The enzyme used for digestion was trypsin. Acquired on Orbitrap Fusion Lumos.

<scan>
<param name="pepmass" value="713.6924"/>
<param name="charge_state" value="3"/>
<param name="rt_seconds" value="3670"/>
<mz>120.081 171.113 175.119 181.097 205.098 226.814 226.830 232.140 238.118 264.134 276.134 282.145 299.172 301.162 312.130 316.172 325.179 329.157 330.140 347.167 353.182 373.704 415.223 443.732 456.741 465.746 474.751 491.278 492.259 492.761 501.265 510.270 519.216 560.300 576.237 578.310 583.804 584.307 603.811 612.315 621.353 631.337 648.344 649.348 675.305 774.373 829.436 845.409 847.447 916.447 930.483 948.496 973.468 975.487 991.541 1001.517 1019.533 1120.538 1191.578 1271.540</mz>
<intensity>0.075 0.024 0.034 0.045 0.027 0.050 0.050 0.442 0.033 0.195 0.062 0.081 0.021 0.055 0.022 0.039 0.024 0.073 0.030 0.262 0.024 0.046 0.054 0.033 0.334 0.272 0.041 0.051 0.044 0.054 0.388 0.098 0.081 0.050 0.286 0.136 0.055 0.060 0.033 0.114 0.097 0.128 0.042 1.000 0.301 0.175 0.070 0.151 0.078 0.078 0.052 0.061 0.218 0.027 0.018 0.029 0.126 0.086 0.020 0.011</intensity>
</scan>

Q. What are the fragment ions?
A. 120.081 -> imm F; 171.113 -> int AV; 175.119 -> y1; 205.098 -> int FG; 232.140 -> y2; 276.134 -> int AFG; 299.172 -> int GAAV; 329.157 -> y3-H2O; 330.140 -> y3-NH3; 347.167 -> y3; 491.278 -> b2; 519.216 -> y5; 560.300 -> b3-H2O; 576.237 -> y6; 578.310 -> b3; 621.353 -> a4; 631.337 -> b4-H2O; 649.348 -> b4; 675.305 -> y7; 774.373 -> y8; 829.436 -> b6-H2O; 845.409 -> y9; 847.447 -> b6; 916.447 -> y10; 930.483 -> b7-H2O; 948.496 -> b7; 973.468 -> y11; 991.541 -> a8; 1001.517 -> b8-H2O; 1019.533 -> b8; 1120.538 -> y12; 1191.578 -> y13

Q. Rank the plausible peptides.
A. [TMTpro]-GESAPTTAFGAAVVGGDN[Deamidated]GR
ID confidence: firm, 99%